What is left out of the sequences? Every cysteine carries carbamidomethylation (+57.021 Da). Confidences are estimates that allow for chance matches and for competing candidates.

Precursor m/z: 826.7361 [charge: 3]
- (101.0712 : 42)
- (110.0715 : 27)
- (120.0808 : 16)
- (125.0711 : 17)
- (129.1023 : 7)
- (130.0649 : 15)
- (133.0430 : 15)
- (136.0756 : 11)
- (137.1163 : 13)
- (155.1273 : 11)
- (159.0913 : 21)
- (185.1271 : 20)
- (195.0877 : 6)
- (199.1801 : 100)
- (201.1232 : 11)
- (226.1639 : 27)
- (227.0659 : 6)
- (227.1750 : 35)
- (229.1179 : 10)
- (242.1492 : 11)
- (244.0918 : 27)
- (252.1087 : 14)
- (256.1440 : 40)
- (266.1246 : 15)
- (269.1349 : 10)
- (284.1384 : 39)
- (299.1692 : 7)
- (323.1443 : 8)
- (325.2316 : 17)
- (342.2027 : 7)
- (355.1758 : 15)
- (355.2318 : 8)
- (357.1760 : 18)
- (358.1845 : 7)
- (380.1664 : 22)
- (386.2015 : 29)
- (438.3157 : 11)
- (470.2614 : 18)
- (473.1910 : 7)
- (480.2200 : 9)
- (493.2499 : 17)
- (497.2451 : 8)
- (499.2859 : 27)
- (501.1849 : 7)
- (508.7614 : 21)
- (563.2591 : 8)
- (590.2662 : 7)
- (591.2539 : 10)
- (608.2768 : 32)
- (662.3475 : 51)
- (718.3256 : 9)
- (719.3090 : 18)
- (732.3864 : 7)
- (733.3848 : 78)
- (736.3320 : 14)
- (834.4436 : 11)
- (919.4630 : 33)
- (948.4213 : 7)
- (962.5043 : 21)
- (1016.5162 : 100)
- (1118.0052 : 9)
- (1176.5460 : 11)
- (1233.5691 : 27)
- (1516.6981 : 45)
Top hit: LLQDLGGHQPWGCPWAYLSNR[Label:13C(6)15N(4)] [firm]
Mods: a heavy SILAC label on R21; Formula: C106[13C]6H162N28[15N]4O30S; Theoretical neutral mass: 2477.1938 Da; Share of listed intensity explained: 78%; Bonds covered: 15 of 20; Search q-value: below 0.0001; From protein: TATA box-binding protein-associated factor RNA polymerase I subunit C (TAF1C, Q15572); Residues the ladder does not order: L5-H8, P10-W11
Peak annotations:
101.0712,Q immonium
110.0715,H immonium
133.0430,C(cam) immonium
136.0756,Y immonium
159.0913,W immonium
185.1271,y1
195.0877,GH internal
199.1801,a2
201.1232,LS internal
227.1750,b2
229.1179,DL internal
242.1492,LQ internal
244.0918,QD internal
252.1087,GGH internal
256.1440,PW-CO internal
266.1246,HQ internal
284.1384,PW internal
299.1692,y2
323.1443,GHQ internal
355.1758,PWA internal
355.2318,b3
357.1760,LQD internal
380.1664,GGHQ internal
386.2015,y3
470.2614,b4
499.2859,y4
508.7614,y8 2+
608.2768,y10-H2O 2+
662.3475,y5
733.3848,y6
834.4436,b8
919.4630,y7
962.5043,b9
1016.5162,y8
1118.0052,y19-NH3 2+
1176.5460,y9
1233.5691,y10
1516.6981,y12

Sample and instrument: The biological material was derived from Homo sapiens. Recorded for this sample: strain: HEK293T; material: nuclear extract pull-down; extract: mononucleosome pull-down, in-gel digest; bait: H2AK119ub1 mononucleosome and unmodified H2A mononucleosome mixed. The enzyme used for digestion was trypsin. Spectra were recorded on Q Exactive using HCD fragmentation.